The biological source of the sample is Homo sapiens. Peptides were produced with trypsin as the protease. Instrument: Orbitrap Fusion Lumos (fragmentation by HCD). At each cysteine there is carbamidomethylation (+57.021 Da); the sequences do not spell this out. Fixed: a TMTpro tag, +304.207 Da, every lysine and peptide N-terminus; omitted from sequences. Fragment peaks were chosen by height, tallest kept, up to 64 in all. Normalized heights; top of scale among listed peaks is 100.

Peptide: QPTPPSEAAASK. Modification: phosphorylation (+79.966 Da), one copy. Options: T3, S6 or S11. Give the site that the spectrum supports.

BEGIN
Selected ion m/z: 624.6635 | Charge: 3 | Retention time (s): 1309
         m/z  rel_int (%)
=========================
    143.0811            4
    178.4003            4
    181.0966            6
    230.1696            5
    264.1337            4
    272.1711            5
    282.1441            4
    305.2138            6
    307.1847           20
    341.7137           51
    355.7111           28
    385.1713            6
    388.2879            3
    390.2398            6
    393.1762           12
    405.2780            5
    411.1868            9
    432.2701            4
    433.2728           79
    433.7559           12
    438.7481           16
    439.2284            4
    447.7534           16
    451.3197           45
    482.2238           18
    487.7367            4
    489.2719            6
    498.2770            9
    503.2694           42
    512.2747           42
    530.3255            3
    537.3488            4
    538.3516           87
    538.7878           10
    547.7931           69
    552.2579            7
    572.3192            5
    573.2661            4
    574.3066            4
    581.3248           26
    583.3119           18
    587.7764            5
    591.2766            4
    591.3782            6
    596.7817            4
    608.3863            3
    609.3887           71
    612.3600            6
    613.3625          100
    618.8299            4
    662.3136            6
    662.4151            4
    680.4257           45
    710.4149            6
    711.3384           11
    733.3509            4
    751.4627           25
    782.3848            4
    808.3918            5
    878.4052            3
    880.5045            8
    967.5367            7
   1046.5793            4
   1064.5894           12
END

The site is T3, and the peptide is written QPT[Phospho]PPSEAAASK. There is a fit between y9++ at 581.3248, b3 at 711.3384 and y8 at 1064.5894 and T3, and none between y9++ at 581.3248, b3 at 711.3384 and y8 at 1064.5894 and S6. A modification at T3 accounts for y2 at 538.3516, y3 at 609.3887 and y4 at 680.4257, whereas one at S11 does not.

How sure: 0.99
Peak annotations:
AA internal 143.0811
PPS-H2O internal 264.1337
PPS internal 282.1441
tag ion 305.2138
PSEA internal 385.1713
a1 405.2780
PPSE internal 411.1868
b1 433.2728
y1 451.3197
PPSEA internal 482.2238
b2 530.3255
y2 538.3516
y9-H2O++ 572.3192
y9++ 581.3248
y3-H2O 591.3782
y3 609.3887
b3-H3PO4 613.3625
y4-H2O 662.4151
y4 680.4257
b4-H3PO4 710.4149
b3 711.3384
y5 751.4627
b4 808.3918
y6 880.5045
y7 967.5367
y8-H2O 1046.5793
y8 1064.5894